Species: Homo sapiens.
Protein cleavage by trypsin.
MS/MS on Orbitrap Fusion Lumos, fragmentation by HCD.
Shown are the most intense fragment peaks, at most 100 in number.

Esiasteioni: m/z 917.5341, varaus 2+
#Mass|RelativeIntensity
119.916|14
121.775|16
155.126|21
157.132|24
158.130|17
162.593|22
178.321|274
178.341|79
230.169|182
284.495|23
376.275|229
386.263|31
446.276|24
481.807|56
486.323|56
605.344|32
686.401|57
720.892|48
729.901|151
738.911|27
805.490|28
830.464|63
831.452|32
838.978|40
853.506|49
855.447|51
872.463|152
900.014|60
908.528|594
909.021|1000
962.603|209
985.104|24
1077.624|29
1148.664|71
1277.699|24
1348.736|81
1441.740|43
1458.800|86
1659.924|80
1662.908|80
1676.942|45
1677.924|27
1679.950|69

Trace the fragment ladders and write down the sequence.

The precursor ion at m/z 917.5341 carries charge 2+, so its neutral mass is 1833.054 Da.

y ladder, read from the C-terminal end, beginning with water plus a proton (19.018):
y1 376.275: +357.257 = K(+229.16)
y3 605.344: +229.069 = perhaps D + N (order unknown)
y4 962.603: +357.259 = K(+229.16)
y5 1077.624: +115.021 = D
y6 1148.664: +71.040 = A
y7 1277.699: +129.035 = E
y8 1348.736: +71.037 = A
Going from the last y ion to the whole peptide (MH+): 485.32 = perhaps K(+229.16) + Q (order unknown)

In the b series, reading runs from the N-terminus and begins at a proton (1.007):
b2 486.323: +485.316 = perhaps K(+229.16) + Q (order unknown)
b4 686.401: +200.078 = perhaps A + E (order unknown)
b? 872.463: +186.062 = perhaps W, or A + D, or E + G (order unknown)
b? 1458.800: +586.337 = a gap of unknown composition
From the last b ion to the whole peptide (MH+ - H2O): 357.25 = K(+229.16)

Putting the steps together: {485.316}AEADK(tmt){229.069}K(tmt). This is not a full sequence.

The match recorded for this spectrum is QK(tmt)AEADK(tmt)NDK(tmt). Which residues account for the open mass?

485.316 Da is QK(tmt), whose residues add up to 485.316.
229.069 Da is ND, whose residues add up to 229.070.
Peptide mass: 1833.056 Da (calculated).

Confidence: 99%
Assignments:
tag ion: 230.169
y1: 376.275
b2: 486.323
y3: 605.344
b4: 686.401
b9-H2O++: 720.892
b9++: 729.901
y9++: 853.506
b6-NH3: 855.447
b6: 872.463
precursor-H2O++: 908.528
precursor-NH3++: 909.021
y4: 962.603
y5: 1077.624
y6: 1148.664
y7: 1277.699
y8: 1348.736
b9: 1458.800